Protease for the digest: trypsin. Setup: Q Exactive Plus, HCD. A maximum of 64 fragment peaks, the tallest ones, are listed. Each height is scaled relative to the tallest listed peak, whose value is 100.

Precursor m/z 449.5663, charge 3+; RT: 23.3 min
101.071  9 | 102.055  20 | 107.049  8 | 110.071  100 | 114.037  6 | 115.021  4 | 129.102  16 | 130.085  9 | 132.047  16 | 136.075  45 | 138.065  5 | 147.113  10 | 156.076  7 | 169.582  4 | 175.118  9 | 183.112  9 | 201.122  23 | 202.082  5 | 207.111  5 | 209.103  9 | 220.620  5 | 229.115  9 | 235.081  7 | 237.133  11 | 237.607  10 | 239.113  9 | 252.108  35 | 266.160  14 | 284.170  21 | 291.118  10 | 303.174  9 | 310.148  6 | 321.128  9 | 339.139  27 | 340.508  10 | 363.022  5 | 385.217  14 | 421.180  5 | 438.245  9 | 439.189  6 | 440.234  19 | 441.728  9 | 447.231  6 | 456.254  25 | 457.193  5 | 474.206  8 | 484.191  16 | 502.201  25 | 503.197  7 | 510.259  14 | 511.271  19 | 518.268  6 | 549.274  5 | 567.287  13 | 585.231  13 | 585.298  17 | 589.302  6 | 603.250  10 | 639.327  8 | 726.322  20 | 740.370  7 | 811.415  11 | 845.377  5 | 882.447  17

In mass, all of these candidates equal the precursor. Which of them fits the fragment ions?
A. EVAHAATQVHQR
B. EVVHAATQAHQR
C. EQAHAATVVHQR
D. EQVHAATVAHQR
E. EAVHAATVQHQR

B
Totals of matched b and y ions: 5 for A, 12 for B, 4 for C, 5 for D and 4 for E.

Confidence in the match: 0.99
Interpreted peaks:
y1: 175.118
y2: 303.174
y3: 440.234
y3++: 220.620
y4: 511.271
y5: 639.327
y6: 740.370
y7: 811.415
y8: 882.447
y8++: 441.728
y9++: 510.259
y9+++: 340.508
b2: 229.115
b4-H2O: 447.231
b5-H2O: 518.268
b6-H2O: 589.302
a1: 102.055
a2: 201.122
immonium Q: 101.071
immonium H: 110.071